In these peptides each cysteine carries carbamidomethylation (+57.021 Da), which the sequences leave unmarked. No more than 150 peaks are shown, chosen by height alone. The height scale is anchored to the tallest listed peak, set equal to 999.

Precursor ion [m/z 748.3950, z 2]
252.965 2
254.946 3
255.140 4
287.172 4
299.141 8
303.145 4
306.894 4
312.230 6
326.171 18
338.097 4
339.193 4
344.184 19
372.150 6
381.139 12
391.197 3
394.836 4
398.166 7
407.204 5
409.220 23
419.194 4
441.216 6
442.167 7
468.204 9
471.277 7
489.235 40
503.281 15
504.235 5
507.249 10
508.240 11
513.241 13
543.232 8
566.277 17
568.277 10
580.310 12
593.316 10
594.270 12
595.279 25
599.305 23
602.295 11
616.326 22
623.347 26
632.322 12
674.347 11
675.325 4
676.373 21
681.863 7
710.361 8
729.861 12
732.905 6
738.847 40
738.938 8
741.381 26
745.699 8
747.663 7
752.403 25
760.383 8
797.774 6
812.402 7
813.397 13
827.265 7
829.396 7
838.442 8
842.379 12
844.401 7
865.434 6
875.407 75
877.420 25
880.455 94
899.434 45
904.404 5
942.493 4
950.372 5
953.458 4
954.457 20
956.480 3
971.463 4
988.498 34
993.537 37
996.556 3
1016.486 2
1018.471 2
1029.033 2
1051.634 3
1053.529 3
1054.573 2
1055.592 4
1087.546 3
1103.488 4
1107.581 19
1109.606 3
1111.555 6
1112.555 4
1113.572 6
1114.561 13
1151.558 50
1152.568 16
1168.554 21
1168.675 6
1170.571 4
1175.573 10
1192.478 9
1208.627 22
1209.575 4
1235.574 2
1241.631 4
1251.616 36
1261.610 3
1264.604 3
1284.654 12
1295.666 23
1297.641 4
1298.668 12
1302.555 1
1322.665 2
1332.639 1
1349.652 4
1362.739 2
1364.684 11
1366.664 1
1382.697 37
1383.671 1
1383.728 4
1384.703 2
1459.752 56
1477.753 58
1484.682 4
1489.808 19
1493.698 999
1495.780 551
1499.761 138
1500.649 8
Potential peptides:
#1 LSSTNLQEK[hydroxyisobutyryl]AYR | tentative, 40%
Matched peaks:
409.220,y3
623.347,y4
752.403,y5
880.455,y6
993.537,y7
1107.581,y8
1208.627,y9
1295.666,y10
1382.697,y11
616.326,b6
1364.684,y11-H2O
599.305,b6-NH3
1495.780,parent

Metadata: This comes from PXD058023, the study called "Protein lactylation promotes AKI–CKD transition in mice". This one is from Mus musculus. Recorded for this sample: material: kidney. Digestion enzyme: trypsin. Instrument | timsTOF Pro. Where isotope peaks gave a fragment's charge, it was converted to its singly charged m/z.